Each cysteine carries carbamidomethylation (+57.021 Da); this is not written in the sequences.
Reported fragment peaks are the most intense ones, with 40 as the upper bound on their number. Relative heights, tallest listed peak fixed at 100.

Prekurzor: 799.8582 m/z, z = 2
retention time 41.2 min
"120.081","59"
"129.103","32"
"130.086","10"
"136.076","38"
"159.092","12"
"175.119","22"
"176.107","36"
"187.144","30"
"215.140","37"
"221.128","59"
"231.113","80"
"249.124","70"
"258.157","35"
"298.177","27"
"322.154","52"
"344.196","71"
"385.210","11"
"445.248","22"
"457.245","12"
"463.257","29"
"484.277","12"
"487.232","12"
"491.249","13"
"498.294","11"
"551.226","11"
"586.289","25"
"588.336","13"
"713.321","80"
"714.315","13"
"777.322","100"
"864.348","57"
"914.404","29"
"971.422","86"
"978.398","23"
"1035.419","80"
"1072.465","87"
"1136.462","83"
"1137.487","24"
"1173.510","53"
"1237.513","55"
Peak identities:
| m/z | ion |
|---|---|
| 175.119 | y1 |
| 322.154 | y2 |
| 551.226 | y4 |
| 777.322 | y6 |
| 864.348 | y7 |
| 978.398 | y8 |
| 1035.419 | y9 |
| 1136.462 | y10 |
| 1237.513 | y11 |
| 249.124 | b2 |
| 463.257 | b4 |
| 258.157 | y2-CH4SO |
| 713.321 | y6-CH4SO |
| 971.422 | y9-CH4SO |
| 1072.465 | y10-CH4SO |
| 1173.510 | y11-CH4SO |
| 231.113 | b2-H2O |
| 344.196 | b3-H2O |
| 445.248 | b4-H2O |
| 221.128 | a2 |
| 187.144 | internal TL-CO |
| 215.140 | internal TL |
| 120.081 | F immonium |
Rank 1: FTLTTGNSPENDM[Oxidation]R, probability 99%
PTMs: oxidation on M13 | Formula: C65H103N19O26S | Backbone bonds with an ion: 10 of 13 | Protein match: Valine--tRNA ligase (valS, Q180A1) | Residues: 552-565 | Precursor neutral mass: 1597.702 Da | Order not fixed by the main ion series: F1-T2, P9-E10, N11-D12

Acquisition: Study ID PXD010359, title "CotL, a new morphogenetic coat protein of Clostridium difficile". Organism: Clostridioides difficile 630. Sample conditions: strain: 630; material: spores; extract: total spore proteins, urea 8 M. Peptides were produced with trypsin as the protease. Acquisition: HCD on Q Exactive HF.